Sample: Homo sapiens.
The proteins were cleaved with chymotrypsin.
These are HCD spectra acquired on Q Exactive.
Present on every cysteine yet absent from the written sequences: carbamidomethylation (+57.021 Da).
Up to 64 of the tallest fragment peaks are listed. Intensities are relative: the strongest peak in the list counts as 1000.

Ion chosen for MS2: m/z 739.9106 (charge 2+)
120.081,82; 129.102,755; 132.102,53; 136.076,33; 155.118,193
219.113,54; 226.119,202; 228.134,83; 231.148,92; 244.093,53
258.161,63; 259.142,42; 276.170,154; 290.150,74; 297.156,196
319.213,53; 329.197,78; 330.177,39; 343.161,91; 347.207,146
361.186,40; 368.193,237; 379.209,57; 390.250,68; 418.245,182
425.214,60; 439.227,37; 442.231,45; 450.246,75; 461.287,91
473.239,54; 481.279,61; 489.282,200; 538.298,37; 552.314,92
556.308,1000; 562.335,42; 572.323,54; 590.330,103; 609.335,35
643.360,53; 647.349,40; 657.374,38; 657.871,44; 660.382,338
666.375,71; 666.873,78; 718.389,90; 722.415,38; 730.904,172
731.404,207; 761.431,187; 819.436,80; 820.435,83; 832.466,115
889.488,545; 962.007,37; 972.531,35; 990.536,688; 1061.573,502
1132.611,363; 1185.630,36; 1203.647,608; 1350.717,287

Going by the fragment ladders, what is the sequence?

The 2+ precursor ion, m/z 739.9106, has neutral mass 1477.807 Da.

Reading from the C-terminal end, the y series starts at water plus a proton (19.018):
y(n) 379.209: +360.191 = a stretch that the mass alone does not identify
y(n) 450.246: +71.037 = A
y(n) 660.382: +210.136 = possibly L/I + P
y(n) 761.431: +101.049 = T
y(n) 832.466: +71.035 = A
y(n) 889.488: +57.022 = G
y(n) 990.536: +101.048 = T
y(n) 1061.573: +71.037 = A
y(n) 1132.611: +71.038 = A
y(n) 1203.647: +71.036 = A
y(n) 1350.717: +147.070 = F
From the final y ion to the whole peptide (MH+): 128.10 = K

b-ion series, N-terminus onward, starting at 1.007 (a proton):
b2 276.170: +275.163 = possibly F + K
b3 347.207: +71.037 = A
b4 418.245: +71.038 = A
b5 489.282: +71.037 = A
b6 590.330: +101.048 = T
b7 647.349: +57.019 = G
b8 718.389: +71.040 = A
b9 819.436: +101.047 = T

From these steps alone: KFAAATGAT(210.136 Da)A(360.191 Da).

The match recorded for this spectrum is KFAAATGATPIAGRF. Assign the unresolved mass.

The gap of 210.136 is PI, calculated 210.137.
The gap of 360.191 is GRF, calculated 360.191.
The whole peptide comes to 1477.804 Da, against 1477.807 measured.

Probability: 0.99
Explained peaks: 120.081 = imm. F, 219.113 = int(FA), 258.161 = b2-H2O, 259.142 = b2-NH3, 276.170 = b2, 290.150 = int(FAA), 319.213 = a3, 329.197 = b3-H2O, 330.177 = b3-NH3, 347.207 = b3, 361.186 = int(FAAA), 379.209 = y3, 390.250 = a4, 418.245 = b4, 450.246 = y4, 461.287 = a5, 489.282 = b5, 562.335 = a6, 572.323 = b6-H2O, 590.330 = b6, 643.360 = y6-NH3, 647.349 = b7, 657.374 = b14 2+, 657.871 = b14 2+ M+1, 660.382 = y6, 718.389 = b8, 730.904 = prec-H2O 2+, 731.404 = prec-H2O 2+ M+1, 761.431 = y7, 819.436 = b9, 820.435 = b9 M+1, 832.466 = y8, 889.488 = y9, 972.531 = y10-H2O, 990.536 = y10, 1061.573 = y11, 1132.611 = y12, 1185.630 = y13-H2O, 1203.647 = y13, 1350.717 = y14